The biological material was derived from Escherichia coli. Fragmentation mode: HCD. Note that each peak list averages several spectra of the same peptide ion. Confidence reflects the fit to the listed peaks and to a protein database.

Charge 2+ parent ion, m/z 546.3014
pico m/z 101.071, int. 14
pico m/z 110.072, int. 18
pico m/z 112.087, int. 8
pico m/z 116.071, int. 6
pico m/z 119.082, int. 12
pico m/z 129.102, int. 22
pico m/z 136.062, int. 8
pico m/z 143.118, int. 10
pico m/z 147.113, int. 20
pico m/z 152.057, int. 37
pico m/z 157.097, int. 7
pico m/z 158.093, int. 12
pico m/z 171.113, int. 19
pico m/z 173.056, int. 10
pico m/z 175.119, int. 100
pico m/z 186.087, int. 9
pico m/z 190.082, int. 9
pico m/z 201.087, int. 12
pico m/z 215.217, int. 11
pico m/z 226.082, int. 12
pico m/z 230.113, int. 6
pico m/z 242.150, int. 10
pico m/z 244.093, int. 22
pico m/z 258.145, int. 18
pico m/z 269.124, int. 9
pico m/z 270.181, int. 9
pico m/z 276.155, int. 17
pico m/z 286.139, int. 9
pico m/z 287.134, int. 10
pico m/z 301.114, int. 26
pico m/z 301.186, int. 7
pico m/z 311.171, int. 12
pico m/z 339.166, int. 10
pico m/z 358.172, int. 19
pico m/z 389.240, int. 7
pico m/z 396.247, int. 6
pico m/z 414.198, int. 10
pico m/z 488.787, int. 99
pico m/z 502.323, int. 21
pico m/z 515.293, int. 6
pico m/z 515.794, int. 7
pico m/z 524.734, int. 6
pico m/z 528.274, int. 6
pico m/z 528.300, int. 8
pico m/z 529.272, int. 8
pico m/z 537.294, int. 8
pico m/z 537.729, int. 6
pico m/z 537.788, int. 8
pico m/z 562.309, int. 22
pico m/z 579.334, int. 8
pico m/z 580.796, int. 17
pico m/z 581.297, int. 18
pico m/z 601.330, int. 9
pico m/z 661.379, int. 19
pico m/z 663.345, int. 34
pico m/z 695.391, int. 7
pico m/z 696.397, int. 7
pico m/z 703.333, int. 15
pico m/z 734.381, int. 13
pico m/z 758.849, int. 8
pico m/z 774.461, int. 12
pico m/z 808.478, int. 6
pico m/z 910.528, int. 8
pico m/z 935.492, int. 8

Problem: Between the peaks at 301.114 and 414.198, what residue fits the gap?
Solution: Gap: 113.084 | Match: leucine or isoleucine (L/I) | Residue mass: 113.084

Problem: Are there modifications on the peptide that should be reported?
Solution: None.

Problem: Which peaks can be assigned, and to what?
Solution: [(175.119, "y1 +R"), (579.334, "y4 +FTR"), (396.247, "y6++ +LV"), (488.787, "y8++ +GQ"), (173.056, "b2 +DG"), (301.114, "b3 +Q"), (414.198, "b4 +L"), (158.093, "y1-NH3"), (562.309, "y4-NH3"), (661.379, "y5-NH3"), (774.461, "y6-NH3"), (537.294, "prec-H2O++"), (537.788, "prec-NH3++"), (101.071, "immonium Q"), (112.087, "immonium R-NH3")]

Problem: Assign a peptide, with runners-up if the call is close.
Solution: DGQLVFTRR
How sure: high, 99%
Also possible: none

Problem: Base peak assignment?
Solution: That's y1 at m/z 175.119, in other words the last residue (R), charge 1+.

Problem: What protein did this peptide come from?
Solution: Ribonuclease R (rnr, P21499), residues 65 to 73.